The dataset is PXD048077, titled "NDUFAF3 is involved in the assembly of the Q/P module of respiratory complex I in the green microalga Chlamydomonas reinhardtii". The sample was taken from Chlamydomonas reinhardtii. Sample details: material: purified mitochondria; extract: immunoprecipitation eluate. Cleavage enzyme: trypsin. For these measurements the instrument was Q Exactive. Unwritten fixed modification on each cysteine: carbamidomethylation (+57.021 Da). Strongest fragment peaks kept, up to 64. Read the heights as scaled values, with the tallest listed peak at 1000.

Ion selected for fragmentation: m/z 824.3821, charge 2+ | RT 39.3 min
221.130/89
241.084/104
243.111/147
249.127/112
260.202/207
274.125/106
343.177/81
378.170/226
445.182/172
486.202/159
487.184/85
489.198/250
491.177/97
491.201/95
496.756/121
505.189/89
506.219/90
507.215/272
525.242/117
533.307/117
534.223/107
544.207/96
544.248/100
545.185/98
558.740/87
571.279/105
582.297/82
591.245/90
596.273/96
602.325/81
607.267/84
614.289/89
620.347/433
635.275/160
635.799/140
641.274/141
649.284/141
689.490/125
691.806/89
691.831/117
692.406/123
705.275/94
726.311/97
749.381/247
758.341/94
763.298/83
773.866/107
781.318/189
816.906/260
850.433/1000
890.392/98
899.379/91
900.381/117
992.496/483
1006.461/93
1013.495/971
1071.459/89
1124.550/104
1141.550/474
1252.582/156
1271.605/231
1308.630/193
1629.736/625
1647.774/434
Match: TFEEQYTESCIIK
Confidence: 99%
Modifications: only the fixed ones; Formula: C72H110N16O26S; Error: -0.1 ppm; Cleavages seen: 10 of 12; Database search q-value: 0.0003; Source protein: Mitochondrial NADH:ubiquinone oxidoreductase 32 kDa subunit (Gclp1, Q6S7R7); Location: 270-282; Precursor neutral mass: 1646.750 Da; Residues whose order the peaks leave open: C10-I11, I12-K13
Annotation:
221.130 a2
249.127 b2
260.202 y2
378.170 b3
489.198 b4-H2O
507.215 b4
533.307 y4
534.223 internal FEEQ
571.279 y9++
602.325 y5-H2O
620.347 y5
635.275 b5
635.799 y10++
691.806 y11-NH3++
749.381 y6
773.866 y12++
781.318 b6-NH3
850.433 y7
899.379 b7
1013.495 y8
1124.550 y9-NH3
1141.550 y9
1252.582 y10-H2O